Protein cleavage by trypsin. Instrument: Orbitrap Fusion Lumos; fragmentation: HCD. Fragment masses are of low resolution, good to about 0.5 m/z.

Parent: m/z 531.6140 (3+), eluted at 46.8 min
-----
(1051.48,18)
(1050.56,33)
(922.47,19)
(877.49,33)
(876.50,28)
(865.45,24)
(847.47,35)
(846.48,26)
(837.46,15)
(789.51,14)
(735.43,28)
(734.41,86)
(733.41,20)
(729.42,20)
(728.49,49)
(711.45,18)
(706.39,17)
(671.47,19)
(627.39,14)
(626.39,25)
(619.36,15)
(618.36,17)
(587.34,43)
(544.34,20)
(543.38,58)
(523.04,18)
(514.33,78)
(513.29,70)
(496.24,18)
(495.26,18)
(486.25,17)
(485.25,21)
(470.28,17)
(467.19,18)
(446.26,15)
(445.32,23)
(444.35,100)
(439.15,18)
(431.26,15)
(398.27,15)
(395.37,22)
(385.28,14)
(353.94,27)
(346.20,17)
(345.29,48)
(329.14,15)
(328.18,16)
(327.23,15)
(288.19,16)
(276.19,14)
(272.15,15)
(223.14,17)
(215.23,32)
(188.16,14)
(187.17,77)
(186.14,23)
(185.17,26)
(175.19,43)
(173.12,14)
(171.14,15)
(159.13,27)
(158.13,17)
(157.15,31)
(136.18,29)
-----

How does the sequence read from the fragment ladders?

Precursor m/z 531.6140 at 3+ works out to 1591.820 Da neutral mass.

Start at 19.018 (water plus a proton) and follow the y series from the C-terminus:
y1 175.19: +156.17 = R
y2 288.19: +113.00 = L/I
y3 345.29: +57.10 = G
y4 444.35: +99.06 = V
y5 543.38: +99.03 = V
y6 671.47: +128.09 = K/Q
y7 728.49: +57.02 = G
Intact peptide (MH+) less the final y ion: 864.34 = a gap of unknown composition

b series, N-terminal end first, starting from the mass of a proton (1.007):
b2 173.12: +172.11 = a mass that would fit A + T, or D + G
b 587.34: +414.22 = a gap of unknown composition
b 734.41: +147.07 = F
b 865.45: +131.04 = M
b 922.47: +57.02 = G
b 1050.56: +128.09 = K/Q

Reading, N- to C-terminus: [172.11][414.22]FMG(K/Q)VVGLR (unresolved stretches are given as masses). Mass does not tell L from I, so L stands for either.

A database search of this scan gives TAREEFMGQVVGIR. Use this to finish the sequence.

TA weighs 172.085, for the gap of 172.11.
REE weighs 414.186, for the gap of 414.22.
Calculated mass 1591.814 Da; observed 1591.820 Da.

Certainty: very high, 99%
Explained peaks:
175.19	y1
288.19	y2
345.29	y3
444.35	y4
543.38	y5
671.47	y6
728.49	y7
173.12	b2
587.34	b5
734.41	b6
865.45	b7
922.47	b8
1050.56	b9
157.15	y1-H2O
327.23	y3-H2O
847.47	b7-H2O
706.39	a6
445.32	y4 isotope
544.34	y5 isotope
729.42	y7 isotope
735.43	b6 isotope
1051.48	b9 isotope